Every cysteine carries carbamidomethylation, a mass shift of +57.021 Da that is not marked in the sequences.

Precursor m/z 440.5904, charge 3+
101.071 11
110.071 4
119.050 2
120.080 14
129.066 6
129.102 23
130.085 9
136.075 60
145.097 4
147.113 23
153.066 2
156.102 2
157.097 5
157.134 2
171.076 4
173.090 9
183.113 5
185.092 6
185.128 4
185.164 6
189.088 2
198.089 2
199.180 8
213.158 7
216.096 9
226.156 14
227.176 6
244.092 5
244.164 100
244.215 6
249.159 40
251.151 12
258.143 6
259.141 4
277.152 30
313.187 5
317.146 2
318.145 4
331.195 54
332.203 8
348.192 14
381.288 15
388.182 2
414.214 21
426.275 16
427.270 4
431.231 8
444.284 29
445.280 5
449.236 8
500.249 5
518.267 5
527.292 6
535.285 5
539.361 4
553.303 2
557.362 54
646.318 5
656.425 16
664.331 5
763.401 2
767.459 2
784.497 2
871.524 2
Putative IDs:
1) YLATSQVLLSPK, probability 99%
Mods: none
Precursor mass error: -0.2 ppm
Explained intensity: 82%
Bonds covered: 10 of 11
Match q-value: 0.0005
Protein match: Immunoglobulin heavy constant mu (Ighm, P01872)
Precursor neutral mass: 1318.749 Da
Residues whose order the peaks leave open: Y1-L2
Peak assignments: y1 = 147.11 | y2 = 244.16 | y3 = 331.20 | y4 = 444.28 | y5 = 557.36 | y6 = 656.43 | y7 = 784.50 | y8 = 871.52 | b2 = 277.15 | b3 = 348.19 | b4 = 449.24 | b6 = 664.33 | b7 = 763.40 | y1-H2O = 129.10 | y1-NH3 = 130.09 | y2-H2O = 226.16 | y3-H2O = 313.19 | y3-H2O++ = 157.10 | y4-H2O = 426.28 | y5-H2O = 539.36 | y7-NH3 = 767.46 | b2-H2O = 259.14 | b4-H2O = 431.23 | b5-H2O = 518.27 | b6-H2O = 646.32 | a2 = 249.16 | int(AT-CO) = 145.10 | int(LA-CO) = 157.13 | int(TS-H2O) = 171.08 | int(AT) = 173.09 | int(SP) = 185.09 | int(LA) = 185.13 | int(VL-CO) = 185.16 | int(TS) = 189.09 | int(SQ-H2O) = 198.09 | int(LL-CO) = 199.18 | int(VL) = 213.16 | int(SQ) = 216.10 | int(LL) = 227.18 | int(TSQ) = 317.15 | int(ATSQ) = 388.18 | imm. Q = 101.07 | imm. Y = 136.08

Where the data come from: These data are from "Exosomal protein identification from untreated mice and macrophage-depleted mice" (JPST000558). Source species: Mus musculus. Recorded for this sample: material: plasma-derived exosomes; treatment: untreated. The enzyme used for digestion was trypsin. Note that the instrument was Q Exactive.